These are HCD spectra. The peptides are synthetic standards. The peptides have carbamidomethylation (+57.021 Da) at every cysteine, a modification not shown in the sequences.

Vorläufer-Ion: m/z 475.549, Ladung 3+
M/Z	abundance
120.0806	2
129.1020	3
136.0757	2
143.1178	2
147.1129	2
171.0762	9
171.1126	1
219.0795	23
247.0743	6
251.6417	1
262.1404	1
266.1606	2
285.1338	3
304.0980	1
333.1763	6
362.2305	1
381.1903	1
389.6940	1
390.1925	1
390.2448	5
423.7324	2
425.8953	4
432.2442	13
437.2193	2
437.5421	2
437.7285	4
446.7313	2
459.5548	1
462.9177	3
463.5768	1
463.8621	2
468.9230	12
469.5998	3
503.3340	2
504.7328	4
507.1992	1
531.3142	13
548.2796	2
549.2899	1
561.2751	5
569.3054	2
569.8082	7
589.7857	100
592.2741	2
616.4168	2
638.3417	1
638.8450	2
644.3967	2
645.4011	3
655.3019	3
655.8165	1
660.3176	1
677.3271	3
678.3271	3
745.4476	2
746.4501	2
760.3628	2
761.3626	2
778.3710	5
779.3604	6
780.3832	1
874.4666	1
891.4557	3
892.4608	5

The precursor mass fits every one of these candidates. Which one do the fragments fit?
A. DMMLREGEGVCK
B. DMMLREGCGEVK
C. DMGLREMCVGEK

Final answer: C, DMGLREMCVGEK.

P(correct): 0.99
Annotated peaks: 129.10 [y1-H2O], 143.12 [int GL-CO], 147.11 [y1], 171.11 [int GL], 219.08 [a2], 247.07 [b2], 304.10 [b3], 333.18 [y3], 432.24 [y4], 504.73 [y8^2], 561.28 [y9^2], 589.79 [y10^2], 592.27 [y5], 655.30 [y11^2]